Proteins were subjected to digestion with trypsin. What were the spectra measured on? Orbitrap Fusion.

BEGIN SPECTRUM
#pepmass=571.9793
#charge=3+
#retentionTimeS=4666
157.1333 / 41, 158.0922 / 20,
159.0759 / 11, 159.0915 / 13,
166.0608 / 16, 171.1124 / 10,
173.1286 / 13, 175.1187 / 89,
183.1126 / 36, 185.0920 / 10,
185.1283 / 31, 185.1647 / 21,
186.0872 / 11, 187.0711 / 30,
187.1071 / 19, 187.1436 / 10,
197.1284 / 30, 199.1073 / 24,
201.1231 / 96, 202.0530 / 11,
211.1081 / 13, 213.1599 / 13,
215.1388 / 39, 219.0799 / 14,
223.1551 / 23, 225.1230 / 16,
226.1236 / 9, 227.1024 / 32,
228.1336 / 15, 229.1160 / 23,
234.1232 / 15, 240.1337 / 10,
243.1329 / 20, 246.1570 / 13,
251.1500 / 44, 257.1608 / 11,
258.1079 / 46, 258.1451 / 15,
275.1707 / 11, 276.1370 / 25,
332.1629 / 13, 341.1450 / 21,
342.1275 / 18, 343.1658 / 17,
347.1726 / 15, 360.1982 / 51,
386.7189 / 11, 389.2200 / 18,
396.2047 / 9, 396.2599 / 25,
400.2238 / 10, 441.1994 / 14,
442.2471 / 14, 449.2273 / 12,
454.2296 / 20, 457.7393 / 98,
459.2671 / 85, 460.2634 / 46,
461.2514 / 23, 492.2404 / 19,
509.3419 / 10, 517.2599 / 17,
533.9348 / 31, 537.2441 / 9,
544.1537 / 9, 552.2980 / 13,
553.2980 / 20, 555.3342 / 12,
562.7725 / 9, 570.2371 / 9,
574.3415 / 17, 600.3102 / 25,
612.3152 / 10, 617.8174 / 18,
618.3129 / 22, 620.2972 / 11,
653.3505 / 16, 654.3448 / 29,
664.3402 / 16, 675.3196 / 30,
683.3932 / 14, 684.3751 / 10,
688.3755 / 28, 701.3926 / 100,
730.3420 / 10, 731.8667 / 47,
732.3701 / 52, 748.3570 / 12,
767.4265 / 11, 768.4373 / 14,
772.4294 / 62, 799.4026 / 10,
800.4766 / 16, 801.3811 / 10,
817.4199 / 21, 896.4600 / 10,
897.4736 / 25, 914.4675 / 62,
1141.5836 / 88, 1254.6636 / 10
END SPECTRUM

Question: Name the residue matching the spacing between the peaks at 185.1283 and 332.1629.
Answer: The two peaks differ by 147.0346; this matches methionine (M) with oxidation, residue mass 147.0354.

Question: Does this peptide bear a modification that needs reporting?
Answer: Yes. To report: oxidation on M3.

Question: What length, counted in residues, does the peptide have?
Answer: 15 amino acid residues.

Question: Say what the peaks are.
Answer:
mz,ion
175.1187,y1
246.1570,y2
360.1982,y3
459.2671,y4
701.3926,y6
1141.5836,y10
1254.6636,y11
185.1283,b2
332.1629,b3
460.2634,b4
400.2238,b7++
914.4675,b8
457.7393,b8++
158.0922,y1-NH3
343.1658,y3-NH3
683.3932,y6-H2O
684.3751,y6-NH3
897.4736,y8-H2O
562.7725,y10-NH3++
396.2599,b4-CH4SO
442.2471,b4-H2O
509.3419,b5-CH4SO
555.3342,b5-H2O
896.4600,b8-H2O
449.2273,b8-NH3++
157.1333,a2
342.1275,PED internal
347.1726,AM[Oxidation]K internal
389.2200,M[Oxidation]KL internal
441.1994,PEDV internal
570.2371,PEDVE internal

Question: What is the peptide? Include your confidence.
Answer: IAM[Oxidation]KLPEDVELVNAR - 0.99

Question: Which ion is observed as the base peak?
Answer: mz=701.3926; ion=y6; description=the last 6 residues (ELVNAR), charge 1+

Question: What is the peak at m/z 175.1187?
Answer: m/z 175.1187 represents y1, namely the last residue (R), charge 1+.

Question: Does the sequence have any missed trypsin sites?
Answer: 1, on the C-terminal side of K4.

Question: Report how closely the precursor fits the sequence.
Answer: Compared with the calculated m/z (571.9783), the error amounts to +1.7 ppm.